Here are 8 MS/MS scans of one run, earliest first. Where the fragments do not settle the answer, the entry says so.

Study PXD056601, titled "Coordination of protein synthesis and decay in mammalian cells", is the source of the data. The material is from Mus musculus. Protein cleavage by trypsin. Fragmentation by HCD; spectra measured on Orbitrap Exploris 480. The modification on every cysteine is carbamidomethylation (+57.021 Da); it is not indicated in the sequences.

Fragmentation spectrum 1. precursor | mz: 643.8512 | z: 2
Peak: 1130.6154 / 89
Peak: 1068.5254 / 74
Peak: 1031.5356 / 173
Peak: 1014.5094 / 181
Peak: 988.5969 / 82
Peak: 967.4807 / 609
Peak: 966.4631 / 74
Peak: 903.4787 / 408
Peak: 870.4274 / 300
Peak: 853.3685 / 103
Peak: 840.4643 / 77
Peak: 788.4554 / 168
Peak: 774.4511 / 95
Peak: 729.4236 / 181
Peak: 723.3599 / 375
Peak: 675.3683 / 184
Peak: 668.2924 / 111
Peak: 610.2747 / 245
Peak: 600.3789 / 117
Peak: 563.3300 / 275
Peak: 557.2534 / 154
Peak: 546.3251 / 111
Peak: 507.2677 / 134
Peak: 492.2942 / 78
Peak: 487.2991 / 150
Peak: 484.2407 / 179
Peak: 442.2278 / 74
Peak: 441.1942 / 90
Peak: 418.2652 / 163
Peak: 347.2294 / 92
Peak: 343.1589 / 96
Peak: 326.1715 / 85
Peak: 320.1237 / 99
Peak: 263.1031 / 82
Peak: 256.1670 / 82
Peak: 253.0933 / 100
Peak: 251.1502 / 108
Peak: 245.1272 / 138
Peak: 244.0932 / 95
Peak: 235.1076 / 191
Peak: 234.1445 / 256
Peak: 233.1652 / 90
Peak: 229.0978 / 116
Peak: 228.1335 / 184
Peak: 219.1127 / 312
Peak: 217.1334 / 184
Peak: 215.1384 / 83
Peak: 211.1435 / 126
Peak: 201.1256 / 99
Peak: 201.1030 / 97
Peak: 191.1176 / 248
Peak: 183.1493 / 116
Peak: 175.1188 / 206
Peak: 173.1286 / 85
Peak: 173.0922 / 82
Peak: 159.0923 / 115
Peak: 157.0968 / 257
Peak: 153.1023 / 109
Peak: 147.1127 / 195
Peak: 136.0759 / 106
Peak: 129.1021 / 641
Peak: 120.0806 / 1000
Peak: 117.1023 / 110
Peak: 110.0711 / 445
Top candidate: GVVQDLQ(+0.98)QAISK
P(correct): 95%
Lower-ranked matches: nothing close
Modifications: deamidation on Q7
Explained intensity: 32%
From protein: Elongation factor 1-delta (Eef1d, P57776)
Order not shown by the fragments: G1-V2
What each peak is:
129.10 a2
903.48 y8
723.36 b7-H2O
157.10 b2
234.14 y2
147.11 y1
675.37 y6
1014.51 y9-NH3
1031.54 y9
788.46 y7
418.27 y4
507.27 y9-H2O++
546.33 y5
343.16 internal-VQD
347.23 y3
1130.62 y10
256.17 b3
442.23 internal-VVQD

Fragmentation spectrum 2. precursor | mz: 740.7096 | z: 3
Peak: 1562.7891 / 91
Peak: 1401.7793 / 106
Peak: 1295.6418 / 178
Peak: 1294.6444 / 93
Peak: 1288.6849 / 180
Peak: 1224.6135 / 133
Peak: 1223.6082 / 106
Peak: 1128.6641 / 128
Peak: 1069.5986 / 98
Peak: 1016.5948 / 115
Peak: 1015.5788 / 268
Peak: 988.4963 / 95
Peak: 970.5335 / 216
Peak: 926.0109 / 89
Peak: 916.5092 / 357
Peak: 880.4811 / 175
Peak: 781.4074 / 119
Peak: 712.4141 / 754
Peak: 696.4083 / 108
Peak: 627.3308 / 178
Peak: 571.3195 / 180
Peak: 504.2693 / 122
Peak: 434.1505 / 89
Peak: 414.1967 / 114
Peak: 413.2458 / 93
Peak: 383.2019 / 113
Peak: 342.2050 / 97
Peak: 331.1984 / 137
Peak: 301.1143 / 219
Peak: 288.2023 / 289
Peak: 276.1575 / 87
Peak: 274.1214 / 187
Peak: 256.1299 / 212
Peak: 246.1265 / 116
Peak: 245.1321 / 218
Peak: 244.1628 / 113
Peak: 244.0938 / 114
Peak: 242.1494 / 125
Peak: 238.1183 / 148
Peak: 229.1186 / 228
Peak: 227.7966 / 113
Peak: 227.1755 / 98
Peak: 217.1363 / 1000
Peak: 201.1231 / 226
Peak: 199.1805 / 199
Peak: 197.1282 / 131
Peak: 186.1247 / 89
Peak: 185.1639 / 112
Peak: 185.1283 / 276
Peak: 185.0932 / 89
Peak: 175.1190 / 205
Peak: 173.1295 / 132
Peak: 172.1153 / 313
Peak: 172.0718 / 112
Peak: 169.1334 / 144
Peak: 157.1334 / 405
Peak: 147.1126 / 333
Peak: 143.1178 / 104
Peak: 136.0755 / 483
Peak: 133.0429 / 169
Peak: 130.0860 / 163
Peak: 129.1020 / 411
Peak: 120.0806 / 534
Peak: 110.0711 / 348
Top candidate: MLGN(+0.98)EICLCIVGNKIDLEK
P(correct): 75%
Lower-ranked matches: MLGNEICLCIVGNKIDLEK via the M+1 peak (15%)
Either deamidation, or the instrument picked a heavier isotope.
From protein: Ras-related protein Rab-21 (Rab21, P35282)
What each peak is (best match):
217.14 a2
129.10 y1-H2O
916.51 y8
147.11 y1
1015.58 y9
245.13 b2
1288.68 y11
133.04 C(cam) immonium
130.09 y1-NH3
1128.66 y10
504.27 y4
781.41 y13++
1401.78 y12
342.21 internal-IDL
988.50 y17++
434.15 internal-CLC
276.16 y2

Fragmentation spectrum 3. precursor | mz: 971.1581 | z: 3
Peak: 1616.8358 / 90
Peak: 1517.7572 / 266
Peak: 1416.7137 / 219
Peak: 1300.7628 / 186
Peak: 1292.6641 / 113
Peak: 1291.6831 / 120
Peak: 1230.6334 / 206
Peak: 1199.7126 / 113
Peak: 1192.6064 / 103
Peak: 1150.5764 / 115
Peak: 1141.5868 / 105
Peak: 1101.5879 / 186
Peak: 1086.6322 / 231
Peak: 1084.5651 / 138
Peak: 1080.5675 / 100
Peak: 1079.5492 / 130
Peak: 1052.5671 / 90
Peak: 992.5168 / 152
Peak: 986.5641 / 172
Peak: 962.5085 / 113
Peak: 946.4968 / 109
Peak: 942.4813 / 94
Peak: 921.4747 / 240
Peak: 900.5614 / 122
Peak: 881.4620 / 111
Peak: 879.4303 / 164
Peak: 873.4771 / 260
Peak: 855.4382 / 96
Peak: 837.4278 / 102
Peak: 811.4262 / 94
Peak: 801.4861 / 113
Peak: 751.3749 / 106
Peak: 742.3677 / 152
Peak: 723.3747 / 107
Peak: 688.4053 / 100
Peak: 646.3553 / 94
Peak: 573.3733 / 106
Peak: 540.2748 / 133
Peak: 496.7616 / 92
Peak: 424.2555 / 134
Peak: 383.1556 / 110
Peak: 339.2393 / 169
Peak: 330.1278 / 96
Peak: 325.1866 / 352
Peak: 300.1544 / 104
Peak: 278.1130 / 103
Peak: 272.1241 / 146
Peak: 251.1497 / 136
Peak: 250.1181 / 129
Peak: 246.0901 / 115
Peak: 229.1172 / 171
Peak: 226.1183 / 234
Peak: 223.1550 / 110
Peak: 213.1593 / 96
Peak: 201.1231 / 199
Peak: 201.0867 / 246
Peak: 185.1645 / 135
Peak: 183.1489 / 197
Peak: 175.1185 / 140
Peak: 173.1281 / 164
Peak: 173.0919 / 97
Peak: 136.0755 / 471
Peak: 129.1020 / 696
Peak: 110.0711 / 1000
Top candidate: KPM(+15.99)GPAHWEKIEAINQAIANEYEVR via the M+1 peak
P(correct): 25%
Lower-ranked matches: HLQEKAALSVQDSSHSLPERFHEHK via the M+1 peak (20%); KP(+15.99)MGPAHWEKIEAINQAIANEYEVR via the M+1 peak (5%); KPMGP(+15.99)AHWEKIEAINQAIANEYEVR via the M+1 peak (5%)
What each peak is (best match):
110.07 H immonium
136.08 Y immonium
175.12 y1
1079.55 y18-H2O++
1291.68 b11
1192.61 y10

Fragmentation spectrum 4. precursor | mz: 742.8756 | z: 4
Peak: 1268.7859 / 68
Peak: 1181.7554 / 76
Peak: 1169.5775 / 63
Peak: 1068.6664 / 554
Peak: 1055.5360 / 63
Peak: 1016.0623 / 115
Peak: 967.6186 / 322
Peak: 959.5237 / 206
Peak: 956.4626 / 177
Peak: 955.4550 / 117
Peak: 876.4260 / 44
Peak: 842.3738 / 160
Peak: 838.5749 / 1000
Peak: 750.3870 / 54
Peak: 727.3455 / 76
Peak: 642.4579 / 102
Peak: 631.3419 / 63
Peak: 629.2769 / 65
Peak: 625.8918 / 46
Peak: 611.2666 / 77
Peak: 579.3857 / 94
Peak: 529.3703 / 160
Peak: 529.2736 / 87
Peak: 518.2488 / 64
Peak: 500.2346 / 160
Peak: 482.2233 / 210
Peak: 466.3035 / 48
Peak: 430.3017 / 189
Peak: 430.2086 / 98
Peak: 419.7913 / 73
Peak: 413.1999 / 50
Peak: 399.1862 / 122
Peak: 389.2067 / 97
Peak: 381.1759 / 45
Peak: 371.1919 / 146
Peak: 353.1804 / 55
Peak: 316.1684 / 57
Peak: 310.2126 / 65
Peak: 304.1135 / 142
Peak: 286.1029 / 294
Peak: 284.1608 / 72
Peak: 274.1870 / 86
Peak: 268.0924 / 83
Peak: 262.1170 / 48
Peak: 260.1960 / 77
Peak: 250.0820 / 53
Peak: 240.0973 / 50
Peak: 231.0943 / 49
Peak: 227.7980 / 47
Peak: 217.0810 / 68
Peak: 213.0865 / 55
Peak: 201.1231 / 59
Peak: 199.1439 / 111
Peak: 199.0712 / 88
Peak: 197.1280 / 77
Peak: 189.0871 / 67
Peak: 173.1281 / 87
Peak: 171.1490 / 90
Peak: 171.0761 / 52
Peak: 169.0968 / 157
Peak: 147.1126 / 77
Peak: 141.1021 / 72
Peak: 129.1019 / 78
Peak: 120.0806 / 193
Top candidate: PAMAATSFVLMTTFPNKELADENQTLK
P(correct): 55%
Lower-ranked matches: nothing close
What each peak is:
120.08 F immonium
169.10 b2
129.10 y1-H2O
147.11 y1
260.20 y2
141.10 a2
750.39 y13++
876.43 b9

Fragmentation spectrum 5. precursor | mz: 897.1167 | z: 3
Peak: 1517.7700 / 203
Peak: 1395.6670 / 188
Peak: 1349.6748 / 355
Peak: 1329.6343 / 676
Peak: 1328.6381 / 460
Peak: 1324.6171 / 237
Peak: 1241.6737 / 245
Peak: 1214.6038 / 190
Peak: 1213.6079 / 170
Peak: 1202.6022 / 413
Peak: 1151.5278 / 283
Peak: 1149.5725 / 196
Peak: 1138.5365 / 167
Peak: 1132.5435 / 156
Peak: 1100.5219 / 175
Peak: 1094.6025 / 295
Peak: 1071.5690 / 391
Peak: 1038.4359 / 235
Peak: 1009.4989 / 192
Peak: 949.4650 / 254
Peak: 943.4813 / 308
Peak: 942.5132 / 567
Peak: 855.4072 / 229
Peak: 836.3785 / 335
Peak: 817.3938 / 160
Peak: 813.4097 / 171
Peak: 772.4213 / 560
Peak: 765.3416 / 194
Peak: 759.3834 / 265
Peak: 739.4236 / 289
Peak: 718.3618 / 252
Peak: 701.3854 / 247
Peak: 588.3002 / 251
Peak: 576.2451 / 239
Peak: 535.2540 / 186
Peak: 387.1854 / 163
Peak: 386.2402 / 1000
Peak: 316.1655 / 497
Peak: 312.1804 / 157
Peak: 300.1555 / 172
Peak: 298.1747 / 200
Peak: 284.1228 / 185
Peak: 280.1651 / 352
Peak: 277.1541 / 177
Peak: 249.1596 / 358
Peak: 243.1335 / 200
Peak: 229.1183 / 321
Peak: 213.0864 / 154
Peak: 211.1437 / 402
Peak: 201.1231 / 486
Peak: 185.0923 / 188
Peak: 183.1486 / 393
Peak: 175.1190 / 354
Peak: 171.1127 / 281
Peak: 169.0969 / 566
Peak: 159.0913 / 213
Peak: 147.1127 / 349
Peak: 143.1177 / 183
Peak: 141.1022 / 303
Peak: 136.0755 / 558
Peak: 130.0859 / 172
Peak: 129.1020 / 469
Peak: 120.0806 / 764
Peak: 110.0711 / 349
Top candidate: AIEREDVETGLDPLSLLATECVEK via the M+2 peak
P(correct): 90%
Lower-ranked matches: nothing close
Modifications: only the fixed ones
Explained intensity: 22%
From protein: DENN domain-containing protein 4C (Dennd4c, A6H8H2)
Order not shown by the fragments: A1-E5, D6-V7, E8-G10, P13-L14, S15-L16, T19-E20, C21-E23
What each peak is:
1329.63 b12 13C
129.10 y1-H2O
1328.64 b12
147.11 y1
836.38 y7
949.47 y8
1149.57 y10
765.34 y6
1214.60 b11 13C
535.25 y4
1100.52 b10
300.16 b5++
130.09 y1-NH3
813.41 b7
1213.61 b11
1132.54 y10-NH3

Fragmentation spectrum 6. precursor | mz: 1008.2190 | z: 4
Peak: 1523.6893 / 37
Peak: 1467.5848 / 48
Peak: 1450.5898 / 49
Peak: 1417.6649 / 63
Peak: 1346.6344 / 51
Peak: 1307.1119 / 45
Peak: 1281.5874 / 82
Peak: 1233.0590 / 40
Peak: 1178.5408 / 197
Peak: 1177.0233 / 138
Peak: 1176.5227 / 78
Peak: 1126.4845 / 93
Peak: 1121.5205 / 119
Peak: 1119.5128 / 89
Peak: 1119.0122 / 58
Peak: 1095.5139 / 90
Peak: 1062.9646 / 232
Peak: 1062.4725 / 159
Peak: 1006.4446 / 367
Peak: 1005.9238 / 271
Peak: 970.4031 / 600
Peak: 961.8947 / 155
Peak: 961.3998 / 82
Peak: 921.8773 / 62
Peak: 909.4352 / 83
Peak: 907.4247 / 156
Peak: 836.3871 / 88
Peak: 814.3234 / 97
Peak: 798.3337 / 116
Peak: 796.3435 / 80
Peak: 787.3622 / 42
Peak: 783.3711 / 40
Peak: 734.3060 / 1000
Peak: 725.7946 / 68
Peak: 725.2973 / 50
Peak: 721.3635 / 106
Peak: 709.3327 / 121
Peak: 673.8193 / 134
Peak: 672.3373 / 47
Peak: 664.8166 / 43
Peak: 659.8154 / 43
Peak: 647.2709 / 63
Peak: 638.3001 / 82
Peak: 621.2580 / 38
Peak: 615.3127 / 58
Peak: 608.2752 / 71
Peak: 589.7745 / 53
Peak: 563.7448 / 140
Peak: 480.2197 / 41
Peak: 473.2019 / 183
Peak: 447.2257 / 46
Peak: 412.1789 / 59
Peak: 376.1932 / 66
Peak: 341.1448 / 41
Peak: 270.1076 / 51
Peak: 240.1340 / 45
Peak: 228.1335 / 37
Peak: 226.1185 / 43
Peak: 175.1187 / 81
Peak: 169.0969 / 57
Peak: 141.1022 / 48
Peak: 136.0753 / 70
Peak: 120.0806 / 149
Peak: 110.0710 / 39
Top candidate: DNLHQIDAVDGPAAFLDILAPPYDPEDGRDCHYYR via the M+1 peak
P(correct): 99%
Lower-ranked matches: nothing close
Modifications: only the fixed ones
Explained intensity: 79%
From protein: 2-aminoethanethiol dioxygenase (Ado, Q6PDY2)
Order not shown by the fragments: D1-H4, V9-D10, P12-A13, P22-D24, P25-E26, G28-D30, H32-Y34
What each peak is:
734.31 y11++
970.40 y15++
1005.92 y16++
1178.54 b11
473.20 internal-PPYD
1062.47 y17++
907.42 b8
961.89 y15-NH3++
120.08 F immonium
563.74 y8++
1177.02 y19++ 13C
673.82 b13++
709.33 b14++
1121.52 b10
798.33 y5
721.36 b6
1126.48 y8
1119.51 y18++ 13C
836.39 b7
961.40 y15-H2O++
638.30 y4
175.12 y1
1176.52 y19++
608.28 b5
136.08 Y immonium
725.79 y11-NH3++
647.27 y15+++
1417.66 b14
921.88 y14++
1119.01 y18++
615.31 internal-PAAFLD
169.10 internal-PA
589.77 b11++
1346.63 b13
270.11 internal-DGP
725.30 y11-H2O++
1450.59 y11-NH3
141.10 internal-PA-CO
447.23 internal-AFLD
240.13 internal-PAA
226.12 internal-GPA
664.82 b13-H2O++
341.14 internal-DGPA
480.22 b4
1233.06 y20++
110.07 H immonium
621.26 y9++
228.13 internal-NL

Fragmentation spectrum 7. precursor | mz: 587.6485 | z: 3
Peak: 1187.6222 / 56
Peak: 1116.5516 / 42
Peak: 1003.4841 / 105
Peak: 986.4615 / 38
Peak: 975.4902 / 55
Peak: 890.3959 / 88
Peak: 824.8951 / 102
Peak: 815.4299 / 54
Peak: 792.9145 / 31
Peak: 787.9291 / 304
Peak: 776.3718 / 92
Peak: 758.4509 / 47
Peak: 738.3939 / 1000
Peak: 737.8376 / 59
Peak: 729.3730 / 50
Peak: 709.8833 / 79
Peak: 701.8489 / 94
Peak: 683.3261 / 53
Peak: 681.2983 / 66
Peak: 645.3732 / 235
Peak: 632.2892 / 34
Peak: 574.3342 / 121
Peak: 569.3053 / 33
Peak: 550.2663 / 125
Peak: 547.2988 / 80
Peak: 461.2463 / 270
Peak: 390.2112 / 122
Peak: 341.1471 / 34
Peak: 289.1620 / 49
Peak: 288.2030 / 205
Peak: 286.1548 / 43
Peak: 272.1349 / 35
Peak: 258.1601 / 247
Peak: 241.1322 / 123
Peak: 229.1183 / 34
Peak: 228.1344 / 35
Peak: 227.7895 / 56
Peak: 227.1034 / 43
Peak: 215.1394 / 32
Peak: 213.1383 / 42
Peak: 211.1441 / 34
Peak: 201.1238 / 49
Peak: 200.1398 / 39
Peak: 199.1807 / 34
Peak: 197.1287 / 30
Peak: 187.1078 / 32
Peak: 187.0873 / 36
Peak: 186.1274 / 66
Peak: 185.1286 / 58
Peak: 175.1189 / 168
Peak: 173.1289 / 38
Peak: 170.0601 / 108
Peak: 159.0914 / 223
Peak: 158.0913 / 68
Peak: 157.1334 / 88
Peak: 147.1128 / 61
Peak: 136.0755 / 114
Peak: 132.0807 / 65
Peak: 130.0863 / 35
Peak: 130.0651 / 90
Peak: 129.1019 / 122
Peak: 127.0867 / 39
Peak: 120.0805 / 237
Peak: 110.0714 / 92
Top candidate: WVGGPEIELIAIATGGR and a sodium ion in place of a proton (+21.982 Da), position not fixed by the fragments
P(correct): 90%
Lower-ranked matches: nothing close
From protein: T-complex protein 1 subunit epsilon (Cct5, P80316)
What each peak is:
738.39 y15++
787.93 y16++
461.25 y5
258.16 a2
645.37 y7
159.09 W immonium
175.12 y1
390.21 y4
574.33 y6
1003.48 b9
157.13 internal-IA-CO
890.40 b8
709.88 y14++
158.09 y1-NH3
185.13 internal-IA
975.49 a9
289.16 y3
758.45 y8
227.10 internal-PE
286.15 b2
272.13 y3-NH3
341.15 internal-GGPE

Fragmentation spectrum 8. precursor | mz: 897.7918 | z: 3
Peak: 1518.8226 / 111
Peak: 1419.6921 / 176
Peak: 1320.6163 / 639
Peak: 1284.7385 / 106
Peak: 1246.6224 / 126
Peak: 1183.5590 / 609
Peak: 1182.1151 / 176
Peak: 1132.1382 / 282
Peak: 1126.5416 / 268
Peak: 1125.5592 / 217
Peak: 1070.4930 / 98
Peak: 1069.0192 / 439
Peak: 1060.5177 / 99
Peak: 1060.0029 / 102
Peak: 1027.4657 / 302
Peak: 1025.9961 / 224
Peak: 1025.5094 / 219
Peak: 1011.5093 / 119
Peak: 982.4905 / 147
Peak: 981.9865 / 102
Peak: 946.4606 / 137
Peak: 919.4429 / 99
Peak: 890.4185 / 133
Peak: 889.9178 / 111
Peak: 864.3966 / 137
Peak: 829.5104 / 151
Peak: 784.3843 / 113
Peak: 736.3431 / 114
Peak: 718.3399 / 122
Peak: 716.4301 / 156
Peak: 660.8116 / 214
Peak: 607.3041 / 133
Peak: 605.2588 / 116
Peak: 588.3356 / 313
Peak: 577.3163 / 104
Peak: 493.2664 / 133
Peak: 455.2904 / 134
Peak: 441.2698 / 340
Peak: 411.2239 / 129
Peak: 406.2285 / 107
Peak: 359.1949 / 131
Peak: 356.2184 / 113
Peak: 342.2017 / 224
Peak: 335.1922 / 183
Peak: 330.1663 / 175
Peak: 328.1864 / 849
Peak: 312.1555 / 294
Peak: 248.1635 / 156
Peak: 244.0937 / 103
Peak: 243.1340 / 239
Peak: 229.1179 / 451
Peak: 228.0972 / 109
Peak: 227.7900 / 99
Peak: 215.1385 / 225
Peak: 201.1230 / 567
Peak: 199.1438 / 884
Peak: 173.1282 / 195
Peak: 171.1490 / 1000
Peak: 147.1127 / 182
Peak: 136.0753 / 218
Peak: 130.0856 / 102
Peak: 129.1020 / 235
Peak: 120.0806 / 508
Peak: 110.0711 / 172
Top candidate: VVELLSSALMDLVHGVYQENSASTK via the M+1 peak
P(correct): 99%
Lower-ranked matches: nothing close
Modifications: none
Explained intensity: 77%
From protein: All trans-polyprenyl-diphosphate synthase PDSS2 (Pdss2, Q33DR3)
Order not shown by the fragments: M10-L12
What each peak is:
171.15 a2
199.14 b2
328.19 b3
1320.62 y12
1183.56 y11
201.12 internal-LS
229.12 internal-VE
1069.02 y20++
441.27 b4
1027.47 y9
1126.54 y10
243.13 internal-EL
129.10 y1-H2O
215.14 internal-EL-CO
342.20 internal-VEL
1025.51 y19++
136.08 Y immonium
1125.56 y21++
660.81 y12++
173.13 internal-LS-CO
335.19 y3
147.11 y1
1182.12 y22++
1419.69 y13
110.07 H immonium
248.16 y2
982.49 y18++ 13C
864.40 y8
946.46 y17++
493.27 y5
890.42 y16++ 13C
607.30 y6
359.19 internal-LSSA
1246.62 y23++
718.34 y7-H2O
736.34 y7
356.22 internal-ELL
889.92 y16++
406.23 y4
244.09 internal-EN
981.99 y18++
1060.00 y20-H2O++
130.09 y1-NH3
1060.52 y20-NH3++